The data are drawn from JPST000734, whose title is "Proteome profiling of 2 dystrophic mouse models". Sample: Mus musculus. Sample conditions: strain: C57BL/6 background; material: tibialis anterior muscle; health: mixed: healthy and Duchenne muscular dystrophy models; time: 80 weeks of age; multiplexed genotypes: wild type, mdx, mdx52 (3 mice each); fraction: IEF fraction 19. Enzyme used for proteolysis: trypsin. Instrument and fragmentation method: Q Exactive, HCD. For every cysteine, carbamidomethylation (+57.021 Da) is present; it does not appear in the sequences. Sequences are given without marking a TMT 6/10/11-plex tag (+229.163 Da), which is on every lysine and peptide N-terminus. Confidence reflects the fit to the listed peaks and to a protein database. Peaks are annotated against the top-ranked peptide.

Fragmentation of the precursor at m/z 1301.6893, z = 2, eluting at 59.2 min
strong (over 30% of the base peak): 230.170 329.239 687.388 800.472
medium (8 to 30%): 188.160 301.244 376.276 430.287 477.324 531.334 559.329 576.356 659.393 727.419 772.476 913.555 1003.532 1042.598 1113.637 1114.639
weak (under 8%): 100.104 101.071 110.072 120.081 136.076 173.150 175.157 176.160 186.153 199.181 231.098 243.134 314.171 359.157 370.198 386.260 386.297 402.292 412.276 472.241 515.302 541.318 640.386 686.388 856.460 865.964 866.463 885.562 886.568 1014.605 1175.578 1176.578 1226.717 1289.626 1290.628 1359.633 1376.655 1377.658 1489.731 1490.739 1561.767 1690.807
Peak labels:
376.276  y1 +K
477.324  y2 +T
640.386  y3 +Y
727.419  y4 +S
856.460  y5 +E
1003.532  y6 +F
1175.578  y8 +GD
1289.626  y9 +N
1376.655  y10 +S
1489.731  y11 +I
329.239  b1 +V
430.287  b2 +T
559.329  b3 +E
687.388  b4 +Q
800.472  b5 +L
913.555  b6 +I
1042.598  b7 +E
1113.637  b8 +A
1226.717  b9 +I
1359.633  y10-NH3
412.276  b2-H2O
541.318  b3-H2O
301.244  a1
402.292  a2
531.334  a3
659.393  a4
772.476  a5
885.562  a6
1014.605  a7
231.098  internal TE
243.134  internal IE
314.171  internal IEA
359.157  internal TEQ
472.241  internal TEQL
101.071  imm Q
120.081  imm F
136.076  imm Y
230.170  intact tag
886.568  a6 13C
1114.639  b8 13C
1176.578  y8 13C
1290.628  y9 13C
1377.658  y10 13C
1490.739  y11 13C
Putative peptide: VTEQLIEAISNGDFESYTK
Reliability: high, 99%
Modified residues: only the fixed ones
Chemical formula: C110[13C]8H186N24[15N]2O39
Calculated monoisotopic mass: 2601.3580 Da
Mass error: +2.3 ppm
Explained intensity: 88%
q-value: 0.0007
Observed mass: 2601.364 Da
Order not shown by the fragments: G12-D13